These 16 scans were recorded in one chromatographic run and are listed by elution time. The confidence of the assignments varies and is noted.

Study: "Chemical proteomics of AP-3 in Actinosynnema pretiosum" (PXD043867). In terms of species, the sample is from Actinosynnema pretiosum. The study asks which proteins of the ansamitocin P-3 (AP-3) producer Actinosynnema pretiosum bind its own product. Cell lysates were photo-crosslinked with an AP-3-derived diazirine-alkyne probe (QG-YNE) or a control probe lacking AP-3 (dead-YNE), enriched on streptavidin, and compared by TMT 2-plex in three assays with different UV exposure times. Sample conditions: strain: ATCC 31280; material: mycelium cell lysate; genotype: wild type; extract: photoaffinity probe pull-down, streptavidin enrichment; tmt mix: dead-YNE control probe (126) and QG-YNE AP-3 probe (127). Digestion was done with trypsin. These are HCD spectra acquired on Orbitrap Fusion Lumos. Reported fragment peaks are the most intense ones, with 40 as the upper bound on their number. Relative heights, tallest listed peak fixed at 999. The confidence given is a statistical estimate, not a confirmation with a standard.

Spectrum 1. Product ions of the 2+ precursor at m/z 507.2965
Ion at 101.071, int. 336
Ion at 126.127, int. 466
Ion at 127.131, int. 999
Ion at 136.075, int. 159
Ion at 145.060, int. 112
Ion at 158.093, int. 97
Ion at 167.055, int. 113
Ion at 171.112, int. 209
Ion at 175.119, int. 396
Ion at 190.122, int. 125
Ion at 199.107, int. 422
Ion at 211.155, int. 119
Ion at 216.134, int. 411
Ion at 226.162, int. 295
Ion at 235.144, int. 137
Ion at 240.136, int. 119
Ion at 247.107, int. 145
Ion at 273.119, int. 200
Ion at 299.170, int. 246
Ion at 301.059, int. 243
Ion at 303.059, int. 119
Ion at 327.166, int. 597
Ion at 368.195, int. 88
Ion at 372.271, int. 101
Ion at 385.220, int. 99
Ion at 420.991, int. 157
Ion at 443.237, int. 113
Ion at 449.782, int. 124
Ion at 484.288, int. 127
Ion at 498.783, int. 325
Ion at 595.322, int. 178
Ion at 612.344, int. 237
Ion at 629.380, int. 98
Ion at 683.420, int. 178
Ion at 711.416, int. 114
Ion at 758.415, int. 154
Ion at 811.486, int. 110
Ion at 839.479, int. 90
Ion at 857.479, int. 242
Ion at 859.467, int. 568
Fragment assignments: 175.119 = y1; 101.071 = Q immonium; 498.783 = p-17^2; 857.479 = y7; 612.344 = b5; 595.322 = b5-17; 683.420 = a6; 758.415 = y6; 484.288 = b4; 711.416 = b6; 385.220 = b3; 629.380 = y5; 158.093 = y1-17; 839.479 = b7; 368.195 = b3-17
Best hit: RVEVQVQR (99%)
Mass error: +0.7 ppm; Matched intensity: 30%

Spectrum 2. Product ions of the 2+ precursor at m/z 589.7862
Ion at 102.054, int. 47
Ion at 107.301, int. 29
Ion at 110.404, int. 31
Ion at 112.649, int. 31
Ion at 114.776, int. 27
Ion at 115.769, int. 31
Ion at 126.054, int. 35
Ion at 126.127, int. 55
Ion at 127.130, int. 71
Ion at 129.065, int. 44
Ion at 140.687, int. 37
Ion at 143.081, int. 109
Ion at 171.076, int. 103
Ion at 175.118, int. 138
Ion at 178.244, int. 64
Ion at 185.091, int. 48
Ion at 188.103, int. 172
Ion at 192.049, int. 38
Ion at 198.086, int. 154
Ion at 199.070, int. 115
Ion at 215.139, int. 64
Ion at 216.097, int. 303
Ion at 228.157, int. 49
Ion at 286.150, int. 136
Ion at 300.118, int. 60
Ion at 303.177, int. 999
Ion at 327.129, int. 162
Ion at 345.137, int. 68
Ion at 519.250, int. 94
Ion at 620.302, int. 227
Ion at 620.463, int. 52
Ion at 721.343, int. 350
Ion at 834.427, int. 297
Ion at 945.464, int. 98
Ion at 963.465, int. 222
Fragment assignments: 303.177 = y2; 721.343 = y6; 216.097 = b2; 834.427 = y7; 620.302 = y5; 963.465 = y8; 188.103 = a2; 327.129 = b3-18; 198.086 = b2-18; 175.118 = y1; 286.150 = y2-17; 199.070 = b2-17; 945.464 = y8-18; 519.250 = y4; 345.137 = b3; 215.139 = int. LT; 102.054 = E immonium
Best hit: NTELTTTDQR (99%)
Mass error: +0.3 ppm; Matched intensity: 80%

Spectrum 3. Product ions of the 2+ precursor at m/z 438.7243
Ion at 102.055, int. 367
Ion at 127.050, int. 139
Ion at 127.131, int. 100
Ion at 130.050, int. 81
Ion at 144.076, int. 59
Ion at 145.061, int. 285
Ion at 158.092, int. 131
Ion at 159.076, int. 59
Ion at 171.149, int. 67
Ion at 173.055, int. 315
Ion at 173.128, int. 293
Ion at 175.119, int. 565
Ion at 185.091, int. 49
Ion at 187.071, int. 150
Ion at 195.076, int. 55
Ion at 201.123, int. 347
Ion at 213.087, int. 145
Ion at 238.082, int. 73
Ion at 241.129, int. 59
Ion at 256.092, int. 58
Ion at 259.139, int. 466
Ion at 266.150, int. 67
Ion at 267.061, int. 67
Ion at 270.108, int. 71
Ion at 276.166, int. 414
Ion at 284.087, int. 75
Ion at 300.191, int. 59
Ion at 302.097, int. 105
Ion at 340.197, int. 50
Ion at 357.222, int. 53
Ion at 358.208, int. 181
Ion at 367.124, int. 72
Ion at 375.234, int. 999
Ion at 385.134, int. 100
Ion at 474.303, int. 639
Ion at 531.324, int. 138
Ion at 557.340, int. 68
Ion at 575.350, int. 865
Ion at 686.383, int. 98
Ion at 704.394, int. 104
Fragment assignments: 375.234 = y3; 575.350 = y5; 474.303 = y4; 175.119 = y1; 259.139 = y2-17; 276.166 = y2; 102.055 = E immonium; 201.123 = int. TV; 173.055 = b2; 173.128 = int. TV-28; 145.061 = a2; 358.208 = y3-17; 187.071 = int. GE; 158.092 = y1-17; 302.097 = b3; 704.394 = y6; 385.134 = b4-18; 686.383 = y6-18; 284.087 = b3-18; 557.340 = y5-18; 159.076 = int. GE-28; 300.191 = int. TVV; 357.222 = y3-18
Best hit: DGETVVTR (99%)
Mass error: -0.9 ppm; Matched intensity: 83%

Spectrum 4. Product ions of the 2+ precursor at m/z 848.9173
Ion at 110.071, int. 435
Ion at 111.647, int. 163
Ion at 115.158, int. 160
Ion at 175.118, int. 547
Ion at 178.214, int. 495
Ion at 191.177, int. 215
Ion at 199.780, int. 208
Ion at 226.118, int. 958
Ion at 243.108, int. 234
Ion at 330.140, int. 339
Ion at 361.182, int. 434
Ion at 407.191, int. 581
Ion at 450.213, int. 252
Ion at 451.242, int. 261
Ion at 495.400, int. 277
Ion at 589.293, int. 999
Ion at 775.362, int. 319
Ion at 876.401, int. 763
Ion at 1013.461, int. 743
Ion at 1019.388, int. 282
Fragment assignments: 589.293 = y5; 876.401 = y8; 1013.461 = y9; 175.118 = y1; 110.071 = H immonium; 361.182 = y3; 775.362 = y7; 243.108 = int. GGGA
Best hit: VGVSGGGAVHTADVEGER (90%)
Mass error: +1.4 ppm; Matched intensity: 52%

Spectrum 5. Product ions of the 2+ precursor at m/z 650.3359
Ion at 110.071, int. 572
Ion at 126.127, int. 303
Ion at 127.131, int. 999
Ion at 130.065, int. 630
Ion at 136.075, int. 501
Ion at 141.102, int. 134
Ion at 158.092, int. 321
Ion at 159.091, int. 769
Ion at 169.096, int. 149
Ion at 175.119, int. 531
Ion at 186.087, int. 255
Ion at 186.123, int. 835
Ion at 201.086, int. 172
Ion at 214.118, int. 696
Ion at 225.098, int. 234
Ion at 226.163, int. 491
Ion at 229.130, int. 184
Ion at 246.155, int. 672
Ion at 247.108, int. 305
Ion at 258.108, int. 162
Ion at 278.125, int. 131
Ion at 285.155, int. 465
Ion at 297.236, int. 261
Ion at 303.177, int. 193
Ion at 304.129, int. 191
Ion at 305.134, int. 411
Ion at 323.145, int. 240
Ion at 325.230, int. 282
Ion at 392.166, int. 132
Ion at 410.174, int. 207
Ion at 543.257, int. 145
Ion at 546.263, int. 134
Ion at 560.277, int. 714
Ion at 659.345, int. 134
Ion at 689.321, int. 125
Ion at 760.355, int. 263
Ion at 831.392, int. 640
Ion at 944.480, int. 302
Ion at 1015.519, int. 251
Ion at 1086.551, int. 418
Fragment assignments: 186.123 = a2; 560.277 = y5; 214.118 = b2; 831.392 = y8; 175.119 = y1; 285.155 = b3; 1086.551 = y11; 158.092 = y1-17; 944.480 = y9; 760.355 = y7; 1015.519 = y10; 303.177 = y3; 201.086 = int. AE; 258.108 = int. EQ; 543.257 = y5-17; 689.321 = y6
Best hit: NVAAIAAEQEAGR (99%)
Mass error: -0.5 ppm; Matched intensity: 43%

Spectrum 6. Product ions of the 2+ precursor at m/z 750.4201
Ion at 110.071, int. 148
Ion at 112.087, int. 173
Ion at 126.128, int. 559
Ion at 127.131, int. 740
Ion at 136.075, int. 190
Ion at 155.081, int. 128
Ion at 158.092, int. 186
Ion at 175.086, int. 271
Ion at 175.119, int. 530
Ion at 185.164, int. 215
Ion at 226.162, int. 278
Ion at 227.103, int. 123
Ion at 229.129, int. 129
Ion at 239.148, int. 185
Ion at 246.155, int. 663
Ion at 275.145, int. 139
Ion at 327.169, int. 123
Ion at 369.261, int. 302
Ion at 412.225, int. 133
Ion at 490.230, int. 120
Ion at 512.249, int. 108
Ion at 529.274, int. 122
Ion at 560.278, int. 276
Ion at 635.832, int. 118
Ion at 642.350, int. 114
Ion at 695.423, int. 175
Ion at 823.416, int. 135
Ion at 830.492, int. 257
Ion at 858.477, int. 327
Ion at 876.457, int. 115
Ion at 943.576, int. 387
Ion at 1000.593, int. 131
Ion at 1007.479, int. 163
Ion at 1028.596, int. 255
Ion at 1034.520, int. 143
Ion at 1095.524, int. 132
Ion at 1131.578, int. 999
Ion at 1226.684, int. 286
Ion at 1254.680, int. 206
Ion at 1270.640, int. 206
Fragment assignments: 1131.578 = y11; 246.155 = y2; 175.119 = y1; 858.477 = b8; 369.261 = b3; 1226.684 = a12; 830.492 = a8; 1028.596 = b10; 185.164 = a2; 1270.640 = y12-17; 1254.680 = b12; 136.075 = Y immonium; 158.092 = y1-17; 695.423 = b7; 112.087 = R-17 immonium; 1034.520 = y10; 1000.593 = a10; 229.129 = y2-17; 155.081 = int. GP; 227.103 = int. PE; 327.169 = int. PSAA; 529.274 = y5; 490.230 = int. PSAAY; 635.832 = y12-17^2; 876.457 = y8; 642.350 = y6; 512.249 = y5-17
Best hit: LVRPSAAYIGPEAR (99%)
Mass error: +0.0 ppm; Matched intensity: 65%

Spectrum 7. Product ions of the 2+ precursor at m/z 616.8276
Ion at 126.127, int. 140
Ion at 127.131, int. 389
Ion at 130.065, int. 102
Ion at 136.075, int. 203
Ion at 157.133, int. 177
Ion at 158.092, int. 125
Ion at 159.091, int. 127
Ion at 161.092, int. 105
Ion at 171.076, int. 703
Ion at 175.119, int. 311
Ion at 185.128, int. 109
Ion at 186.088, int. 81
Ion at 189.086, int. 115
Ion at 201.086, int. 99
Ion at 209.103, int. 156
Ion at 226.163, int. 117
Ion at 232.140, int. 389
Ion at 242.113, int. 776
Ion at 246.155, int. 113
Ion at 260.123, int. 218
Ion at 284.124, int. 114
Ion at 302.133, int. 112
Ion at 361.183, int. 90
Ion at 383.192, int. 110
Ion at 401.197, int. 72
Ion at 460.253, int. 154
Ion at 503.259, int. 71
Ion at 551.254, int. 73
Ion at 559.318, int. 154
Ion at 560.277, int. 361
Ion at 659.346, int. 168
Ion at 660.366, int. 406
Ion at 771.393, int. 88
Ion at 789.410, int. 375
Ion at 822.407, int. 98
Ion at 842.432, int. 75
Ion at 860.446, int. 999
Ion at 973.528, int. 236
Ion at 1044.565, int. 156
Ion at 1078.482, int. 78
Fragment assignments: 860.446 = y8; 242.113 = b3-18; 171.076 = b2-18; 660.366 = y6; 232.140 = y2; 789.410 = y7; 175.119 = y1; 973.528 = y9; 260.123 = b3; 157.133 = int. AI-28; 1044.565 = y10; 460.253 = y4; 559.318 = y5; 158.092 = y1-17; 189.086 = b2; 284.124 = int. AET-18; 302.133 = int. AET; 185.128 = int. AI; 161.092 = a2; 201.086 = int. AE; 361.183 = y3; 771.393 = y7-18; 842.432 = y8-18
Best hit: TSAIAETVVEGR (99%)
Mass error: -0.1 ppm; Matched intensity: 71%

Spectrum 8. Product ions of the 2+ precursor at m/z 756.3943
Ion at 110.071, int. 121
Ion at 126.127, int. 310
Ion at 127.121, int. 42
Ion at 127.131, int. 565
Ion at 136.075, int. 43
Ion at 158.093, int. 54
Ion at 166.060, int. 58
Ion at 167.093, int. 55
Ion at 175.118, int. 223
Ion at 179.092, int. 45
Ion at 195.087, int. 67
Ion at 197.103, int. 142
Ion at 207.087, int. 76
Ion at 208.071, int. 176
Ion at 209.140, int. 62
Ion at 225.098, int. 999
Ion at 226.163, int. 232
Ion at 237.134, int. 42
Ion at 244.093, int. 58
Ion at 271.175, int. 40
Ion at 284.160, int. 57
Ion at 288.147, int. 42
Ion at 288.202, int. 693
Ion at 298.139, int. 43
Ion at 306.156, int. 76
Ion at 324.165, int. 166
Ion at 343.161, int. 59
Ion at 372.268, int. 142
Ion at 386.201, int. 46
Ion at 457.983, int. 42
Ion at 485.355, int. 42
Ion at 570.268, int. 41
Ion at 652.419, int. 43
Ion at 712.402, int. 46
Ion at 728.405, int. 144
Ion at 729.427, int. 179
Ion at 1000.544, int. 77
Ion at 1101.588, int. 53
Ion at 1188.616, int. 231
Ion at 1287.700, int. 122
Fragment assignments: 225.098 = b2; 288.202 = y2; 1188.616 = y11; 175.118 = y1; 729.427 = y6; 324.165 = b3; 197.103 = a2; 1287.700 = y12; 110.071 = H immonium; 1000.544 = y9; 207.087 = b2-18; 306.156 = b3-18; 209.140 = int. HV-28; 343.161 = int. VDQ; 244.093 = int. DQ; 158.093 = y1-17; 1101.588 = y10; 712.402 = y6-17; 386.201 = y3-17; 237.134 = int. HV; 271.175 = y2-17
Best hit: SHVSTGVDQVVDLR (99%)
Mass error: +0.1 ppm; Matched intensity: 62%

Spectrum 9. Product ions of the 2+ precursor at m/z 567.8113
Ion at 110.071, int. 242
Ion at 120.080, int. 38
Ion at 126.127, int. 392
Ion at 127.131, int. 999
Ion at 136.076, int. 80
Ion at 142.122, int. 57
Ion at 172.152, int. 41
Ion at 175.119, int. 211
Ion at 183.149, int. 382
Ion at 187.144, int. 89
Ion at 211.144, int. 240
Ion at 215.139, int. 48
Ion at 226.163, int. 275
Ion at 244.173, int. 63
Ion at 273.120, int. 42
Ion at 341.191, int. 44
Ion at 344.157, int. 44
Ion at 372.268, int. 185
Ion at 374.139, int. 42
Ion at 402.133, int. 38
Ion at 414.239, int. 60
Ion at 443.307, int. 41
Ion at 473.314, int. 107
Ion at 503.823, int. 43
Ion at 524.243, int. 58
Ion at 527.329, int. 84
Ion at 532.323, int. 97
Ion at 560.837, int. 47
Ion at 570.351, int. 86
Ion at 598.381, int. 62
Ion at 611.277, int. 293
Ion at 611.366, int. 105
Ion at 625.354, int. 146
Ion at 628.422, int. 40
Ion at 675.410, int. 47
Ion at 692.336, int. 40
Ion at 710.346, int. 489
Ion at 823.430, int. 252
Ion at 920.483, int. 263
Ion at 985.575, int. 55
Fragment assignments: 710.346 = y6; 611.277 = y5; 920.483 = y8; 823.430 = y7; 175.119 = y1; 187.144 = a2; 136.076 = Y immonium; 524.243 = y4; 215.139 = b2; 344.157 = y3-17; 273.120 = y2-17; 692.336 = y6-18
Best hit: LTPLVSYADR (99%)
Mass error: -0.0 ppm; Matched intensity: 32%

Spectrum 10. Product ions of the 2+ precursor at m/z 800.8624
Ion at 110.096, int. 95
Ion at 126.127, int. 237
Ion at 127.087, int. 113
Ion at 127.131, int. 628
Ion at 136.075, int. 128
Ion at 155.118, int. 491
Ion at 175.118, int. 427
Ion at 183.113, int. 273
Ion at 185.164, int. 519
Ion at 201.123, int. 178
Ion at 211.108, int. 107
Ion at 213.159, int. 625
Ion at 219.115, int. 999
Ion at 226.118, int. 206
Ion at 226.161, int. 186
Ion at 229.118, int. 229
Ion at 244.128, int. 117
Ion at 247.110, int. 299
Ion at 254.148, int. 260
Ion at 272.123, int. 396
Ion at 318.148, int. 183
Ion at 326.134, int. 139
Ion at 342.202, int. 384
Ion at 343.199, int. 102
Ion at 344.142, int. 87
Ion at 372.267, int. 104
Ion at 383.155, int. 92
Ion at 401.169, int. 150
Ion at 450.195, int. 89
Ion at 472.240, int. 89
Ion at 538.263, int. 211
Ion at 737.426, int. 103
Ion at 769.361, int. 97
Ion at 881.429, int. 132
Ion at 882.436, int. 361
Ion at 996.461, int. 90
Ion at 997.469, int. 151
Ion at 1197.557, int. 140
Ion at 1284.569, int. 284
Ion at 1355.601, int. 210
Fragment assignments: 219.115 = a2; 175.118 = y1; 247.110 = b2; 183.113 = b2-64; 254.148 = b3-64; 538.263 = y4; 318.148 = b3; 881.429 = y7; 136.075 = Y immonium; 996.461 = y8; 450.195 = y3-17
Best hit: M(ox)VASAEDLTEAYER (90%)
Mass error: +1.0 ppm; Matched intensity: 32%

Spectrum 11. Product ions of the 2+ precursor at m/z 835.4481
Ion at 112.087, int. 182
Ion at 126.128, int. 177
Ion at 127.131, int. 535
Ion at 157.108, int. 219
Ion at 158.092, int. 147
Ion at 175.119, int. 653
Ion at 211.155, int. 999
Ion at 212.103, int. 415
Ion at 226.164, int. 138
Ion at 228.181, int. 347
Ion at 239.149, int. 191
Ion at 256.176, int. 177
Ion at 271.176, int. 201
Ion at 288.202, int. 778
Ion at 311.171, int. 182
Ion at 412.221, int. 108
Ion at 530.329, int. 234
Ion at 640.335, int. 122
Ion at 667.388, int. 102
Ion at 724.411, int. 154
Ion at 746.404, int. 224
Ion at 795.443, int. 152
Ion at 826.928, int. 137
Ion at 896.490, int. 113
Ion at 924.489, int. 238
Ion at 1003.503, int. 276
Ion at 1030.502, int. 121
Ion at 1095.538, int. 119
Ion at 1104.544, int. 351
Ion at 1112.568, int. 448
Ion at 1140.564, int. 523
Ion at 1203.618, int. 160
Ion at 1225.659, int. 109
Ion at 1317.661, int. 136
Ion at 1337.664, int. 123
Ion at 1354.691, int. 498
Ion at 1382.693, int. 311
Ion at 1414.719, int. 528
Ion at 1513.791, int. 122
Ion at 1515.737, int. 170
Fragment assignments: 288.202 = y2; 175.119 = y1; 1414.719 = y13; 1140.564 = b11; 1354.691 = a13; 1112.568 = a11; 212.103 = int. PN; 1104.544 = y10; 228.181 = a2; 1382.693 = b13; 1003.503 = y9; 924.489 = b9; 530.329 = y4; 746.404 = y6; 157.108 = y1-18; 271.176 = y2-17; 239.149 = b2-17; 112.087 = R-17 immonium; 311.171 = int. VPN; 256.176 = b2; 1203.618 = y11; 724.411 = b7; 795.443 = b8; 158.092 = y1-17; 826.928 = p-17^2; 1317.661 = y12; 1513.791 = y14; 896.490 = a9; 412.221 = int. PNVT; 667.388 = b6
Best hit: RVPNVTGAESELEIR (99%)
Mass error: +1.3 ppm; Matched intensity: 76%

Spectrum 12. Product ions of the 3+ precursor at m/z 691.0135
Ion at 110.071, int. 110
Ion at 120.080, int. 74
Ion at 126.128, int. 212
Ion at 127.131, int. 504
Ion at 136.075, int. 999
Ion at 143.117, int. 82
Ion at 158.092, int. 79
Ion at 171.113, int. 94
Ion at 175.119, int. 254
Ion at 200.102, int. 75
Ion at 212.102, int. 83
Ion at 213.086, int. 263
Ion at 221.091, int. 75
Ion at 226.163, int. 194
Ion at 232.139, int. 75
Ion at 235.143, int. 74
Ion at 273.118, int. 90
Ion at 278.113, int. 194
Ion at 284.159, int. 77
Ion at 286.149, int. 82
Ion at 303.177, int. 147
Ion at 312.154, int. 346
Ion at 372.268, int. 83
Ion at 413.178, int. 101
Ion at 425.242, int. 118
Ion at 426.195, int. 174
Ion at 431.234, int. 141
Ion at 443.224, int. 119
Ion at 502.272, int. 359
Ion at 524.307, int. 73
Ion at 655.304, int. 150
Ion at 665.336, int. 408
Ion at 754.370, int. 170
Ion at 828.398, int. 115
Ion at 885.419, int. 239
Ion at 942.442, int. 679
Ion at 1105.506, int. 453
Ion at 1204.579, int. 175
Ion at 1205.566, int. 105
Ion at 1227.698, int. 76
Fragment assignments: 136.075 = Y immonium; 942.442 = y9; 1105.506 = y10; 665.336 = y6; 502.272 = y5; 312.154 = int. PDV; 213.086 = int. PD; 175.119 = y1; 885.419 = y8; 278.113 = int. YGG; 1204.579 = y11; 426.195 = b5-17; 754.370 = b8; 655.304 = b7; 303.177 = y3; 431.234 = y4; 443.224 = b5; 425.242 = int. PDVI; 828.398 = y7; 171.113 = b2; 273.118 = int. SAN; 212.102 = int. NP; 286.149 = y3-17; 143.117 = a2; 158.092 = y1-17; 232.139 = y2; 200.102 = int. AQ; 221.091 = int. YG; 524.307 = int. PDVIV
Best hit: VASANPDVIVYGGYYAQAGR (99%)
Mass error: +0.8 ppm; Matched intensity: 80%

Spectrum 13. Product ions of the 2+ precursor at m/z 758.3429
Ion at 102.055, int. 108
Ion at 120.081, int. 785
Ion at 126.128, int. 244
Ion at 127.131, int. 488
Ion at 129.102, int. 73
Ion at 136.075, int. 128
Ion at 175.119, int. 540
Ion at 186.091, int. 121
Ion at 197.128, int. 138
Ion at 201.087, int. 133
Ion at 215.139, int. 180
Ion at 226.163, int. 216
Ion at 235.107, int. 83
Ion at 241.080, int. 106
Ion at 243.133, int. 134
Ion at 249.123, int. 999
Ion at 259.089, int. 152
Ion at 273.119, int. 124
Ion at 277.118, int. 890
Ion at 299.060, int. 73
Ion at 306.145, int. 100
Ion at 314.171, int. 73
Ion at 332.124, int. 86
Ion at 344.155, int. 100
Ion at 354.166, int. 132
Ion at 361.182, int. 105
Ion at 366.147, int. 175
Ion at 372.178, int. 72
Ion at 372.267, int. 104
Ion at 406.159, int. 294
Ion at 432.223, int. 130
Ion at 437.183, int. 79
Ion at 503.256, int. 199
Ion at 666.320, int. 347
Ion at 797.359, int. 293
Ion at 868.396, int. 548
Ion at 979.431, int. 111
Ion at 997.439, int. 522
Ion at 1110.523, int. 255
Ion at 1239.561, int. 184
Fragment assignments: 249.123 = a2; 277.118 = b2; 120.081 = F immonium; 868.396 = y8; 175.119 = y1; 997.439 = y9; 666.320 = y6; 406.159 = b3; 797.359 = y7; 1110.523 = y10; 503.256 = y5; 1239.561 = y11; 215.139 = int. EI-28; 366.147 = int. AMY; 243.133 = int. EI; 201.087 = int. EA; 354.166 = int. EEI-18; 432.223 = y4; 136.075 = Y immonium; 273.119 = y2-17; 979.431 = y9-18; 102.055 = E immonium; 361.182 = y3; 306.145 = int. YAA; 344.155 = y3-17; 332.124 = int. EAM; 235.107 = int. YA; 437.183 = int. AMYA; 314.171 = int. IEA; 372.178 = int. EEI
Best hit: FEEIEAMYAAADR (99%)
Mass error: +0.1 ppm; Matched intensity: 82%

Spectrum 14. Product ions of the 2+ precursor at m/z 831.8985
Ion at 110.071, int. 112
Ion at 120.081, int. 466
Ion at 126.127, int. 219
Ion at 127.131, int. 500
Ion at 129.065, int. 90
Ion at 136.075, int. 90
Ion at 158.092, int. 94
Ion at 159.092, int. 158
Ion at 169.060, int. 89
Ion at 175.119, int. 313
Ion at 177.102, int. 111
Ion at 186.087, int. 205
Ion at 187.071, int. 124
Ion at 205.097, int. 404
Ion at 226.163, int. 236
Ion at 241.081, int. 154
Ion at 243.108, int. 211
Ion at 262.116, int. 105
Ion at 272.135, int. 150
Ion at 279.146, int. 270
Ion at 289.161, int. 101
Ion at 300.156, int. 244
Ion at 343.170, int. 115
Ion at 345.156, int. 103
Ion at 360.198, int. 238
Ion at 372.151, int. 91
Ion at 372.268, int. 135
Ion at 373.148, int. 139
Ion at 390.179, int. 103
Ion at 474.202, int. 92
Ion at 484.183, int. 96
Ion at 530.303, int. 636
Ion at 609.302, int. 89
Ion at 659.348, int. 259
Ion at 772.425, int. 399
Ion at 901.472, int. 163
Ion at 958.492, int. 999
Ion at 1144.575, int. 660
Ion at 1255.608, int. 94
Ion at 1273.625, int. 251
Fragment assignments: 958.492 = y9; 1144.575 = y10; 530.303 = y5; 120.081 = F immonium; 205.097 = b2; 772.425 = y7; 175.119 = y1; 659.348 = y6; 1273.625 = y11; 300.156 = int. GEL; 360.198 = y3; 243.108 = int. GGQ; 186.087 = int. GQ; 901.472 = y8; 159.092 = W immonium; 272.135 = y2-17; 373.148 = b4-17; 187.071 = int. GE; 343.170 = y3-17; 177.102 = a2; 262.116 = b3; 390.179 = b4; 289.161 = y2; 1255.608 = y11-18; 158.092 = y1-17; 372.151 = int. GGQE; 169.060 = int. GE-18
Best hit: FGGQEWGELEGIANR (99%)
Mass error: +1.6 ppm; Matched intensity: 76%

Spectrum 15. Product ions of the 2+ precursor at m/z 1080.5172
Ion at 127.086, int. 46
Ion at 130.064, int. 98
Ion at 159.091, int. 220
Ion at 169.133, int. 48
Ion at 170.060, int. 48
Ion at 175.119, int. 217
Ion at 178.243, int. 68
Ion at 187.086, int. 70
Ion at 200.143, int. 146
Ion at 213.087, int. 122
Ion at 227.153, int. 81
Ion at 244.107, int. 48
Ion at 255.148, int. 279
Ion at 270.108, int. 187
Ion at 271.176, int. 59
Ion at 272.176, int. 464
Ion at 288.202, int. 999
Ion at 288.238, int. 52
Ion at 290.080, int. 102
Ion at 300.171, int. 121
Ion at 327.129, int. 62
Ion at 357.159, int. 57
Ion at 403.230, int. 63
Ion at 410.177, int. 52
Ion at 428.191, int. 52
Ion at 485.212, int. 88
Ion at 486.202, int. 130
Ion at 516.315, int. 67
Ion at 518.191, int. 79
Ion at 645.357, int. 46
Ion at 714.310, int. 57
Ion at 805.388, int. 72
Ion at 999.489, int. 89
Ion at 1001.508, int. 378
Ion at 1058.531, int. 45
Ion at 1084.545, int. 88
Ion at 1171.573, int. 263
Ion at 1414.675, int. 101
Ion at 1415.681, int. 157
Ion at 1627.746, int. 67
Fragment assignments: 288.202 = y2; 272.176 = a2; 1001.508 = y8; 1171.573 = y10-64; 159.091 = W immonium; 175.119 = y1; 270.108 = int. GPD; 1415.681 = y12-64 isotope; 486.202 = int. PVC(cam)E; 213.087 = int. PD; 300.171 = b2; 290.080 = int. C(cam)E; 1414.675 = y12-64; 1084.545 = y9-64; 518.191 = int. C(cam)EID; 805.388 = y6; 516.315 = y4; 403.230 = y3; 327.129 = int. GPDG; 271.176 = y2-17; 714.310 = int. PVC(cam)EID; 357.159 = int. PVC(cam); 244.107 = int. GW; 645.357 = y5
Best hit: WLLGPDGWSM(ox)PVC(cam)EIDLR (90%)
Mass error: +0.9 ppm; Matched intensity: 76%

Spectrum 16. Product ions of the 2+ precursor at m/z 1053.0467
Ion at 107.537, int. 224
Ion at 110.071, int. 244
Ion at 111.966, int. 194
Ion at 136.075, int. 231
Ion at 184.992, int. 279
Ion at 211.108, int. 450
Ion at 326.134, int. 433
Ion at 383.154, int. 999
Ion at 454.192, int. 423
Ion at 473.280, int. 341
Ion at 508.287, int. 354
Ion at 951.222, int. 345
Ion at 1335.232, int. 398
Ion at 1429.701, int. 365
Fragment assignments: 383.154 = b4; 211.108 = b2; 326.134 = b3; 454.192 = b5; 473.280 = y5
Best hit: (pyro)-QVDGAVAALDALPDVVDAVAGR (60%); else none of these (40%)